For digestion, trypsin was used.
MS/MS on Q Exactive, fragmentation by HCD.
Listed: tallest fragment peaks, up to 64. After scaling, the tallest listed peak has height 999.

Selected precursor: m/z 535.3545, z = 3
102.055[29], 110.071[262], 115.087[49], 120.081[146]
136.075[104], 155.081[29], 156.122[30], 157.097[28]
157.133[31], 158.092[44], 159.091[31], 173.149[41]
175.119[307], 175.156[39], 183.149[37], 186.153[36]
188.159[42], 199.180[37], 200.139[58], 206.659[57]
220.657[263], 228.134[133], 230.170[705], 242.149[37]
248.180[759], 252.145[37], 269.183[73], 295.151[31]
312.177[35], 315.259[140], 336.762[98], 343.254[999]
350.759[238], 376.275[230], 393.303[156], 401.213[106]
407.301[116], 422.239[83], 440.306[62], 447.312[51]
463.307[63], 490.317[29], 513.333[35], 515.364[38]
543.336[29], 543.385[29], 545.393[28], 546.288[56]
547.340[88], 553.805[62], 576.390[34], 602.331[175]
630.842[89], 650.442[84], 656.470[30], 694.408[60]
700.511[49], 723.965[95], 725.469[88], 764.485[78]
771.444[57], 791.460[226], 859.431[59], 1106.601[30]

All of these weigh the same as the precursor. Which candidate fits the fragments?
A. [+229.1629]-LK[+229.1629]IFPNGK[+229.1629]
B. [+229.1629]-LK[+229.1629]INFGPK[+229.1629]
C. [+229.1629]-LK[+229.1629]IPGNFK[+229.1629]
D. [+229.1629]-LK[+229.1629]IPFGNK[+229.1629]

D = [+229.1629]-LK[+229.1629]IPFGNK[+229.1629].

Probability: 0.99
Identified fragments:
m/z 120.081: imm. F
m/z 230.170: tag ion
m/z 315.259: a1+
m/z 343.254: b1+
m/z 350.759: b2++
m/z 376.275: y1+
m/z 407.301: b3++
m/z 447.312: b4-NH3++
m/z 490.317: y2+
m/z 547.340: y3+
m/z 694.408: y4+
m/z 700.511: b2+
m/z 791.460: y5+